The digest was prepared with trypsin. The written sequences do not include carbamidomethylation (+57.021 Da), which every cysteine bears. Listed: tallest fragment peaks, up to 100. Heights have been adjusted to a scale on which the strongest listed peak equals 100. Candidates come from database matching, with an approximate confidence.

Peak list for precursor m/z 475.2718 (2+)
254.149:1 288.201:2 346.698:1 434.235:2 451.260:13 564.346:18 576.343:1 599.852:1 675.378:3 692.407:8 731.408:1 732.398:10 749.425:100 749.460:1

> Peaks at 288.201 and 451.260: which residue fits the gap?
Spacing 163.059 -> tyrosine (Y), residue mass 163.063.

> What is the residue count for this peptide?
Its length is 8 residues.

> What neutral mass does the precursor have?
948.529 Da, the result of (m/z minus 1.00728) times 2.

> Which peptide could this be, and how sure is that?
SIGQIYLR, probability 0.99

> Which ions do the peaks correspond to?
288.201 → y2
434.235 → y3-NH3
451.260 → y3
564.346 → y4
675.378 → y5-NH3
692.407 → y5
732.398 → y6-NH3
749.425 → y6

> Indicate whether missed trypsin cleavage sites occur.
None.

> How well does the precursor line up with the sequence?
The theoretical m/z is 475.2769, which gives an error of -10.8 ppm.